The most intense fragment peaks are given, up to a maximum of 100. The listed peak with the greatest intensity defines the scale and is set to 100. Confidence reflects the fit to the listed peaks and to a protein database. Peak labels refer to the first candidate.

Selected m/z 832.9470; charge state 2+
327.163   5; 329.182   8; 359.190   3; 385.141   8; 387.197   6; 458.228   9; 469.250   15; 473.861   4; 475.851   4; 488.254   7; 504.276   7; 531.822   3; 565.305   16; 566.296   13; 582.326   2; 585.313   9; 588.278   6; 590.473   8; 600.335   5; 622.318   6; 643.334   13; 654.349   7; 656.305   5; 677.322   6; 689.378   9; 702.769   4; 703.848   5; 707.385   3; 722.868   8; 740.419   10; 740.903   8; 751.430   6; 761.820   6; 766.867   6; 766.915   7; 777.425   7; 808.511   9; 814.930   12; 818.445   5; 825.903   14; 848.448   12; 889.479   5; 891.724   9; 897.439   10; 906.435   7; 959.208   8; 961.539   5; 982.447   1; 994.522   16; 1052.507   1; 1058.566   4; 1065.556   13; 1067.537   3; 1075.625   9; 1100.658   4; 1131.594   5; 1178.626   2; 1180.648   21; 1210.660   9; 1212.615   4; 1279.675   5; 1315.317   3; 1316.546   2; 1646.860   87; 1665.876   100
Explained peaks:
689.378  y6
994.522  y9
1065.556  y10
1178.626  y11
1279.675  y12
740.419  y13^2+
600.335  b5
818.445  b7
889.479  b8
582.326  b5-H2O
654.349  b6-NH3
1058.566  b10-NH3
643.334  b12-H2O^2+
Candidate: QGK(lac)TLAFASVDLTNK
Assignment confidence: 50%
Could also be: something else, 50%
Neutral mass: 1663.879 Da

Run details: Sample origin: Mus musculus. Sample conditions: material: kidney. Proteolytic enzyme: trypsin. Which instrument? timsTOF Pro. Where isotope peaks gave a fragment's charge, it was converted to its singly charged m/z.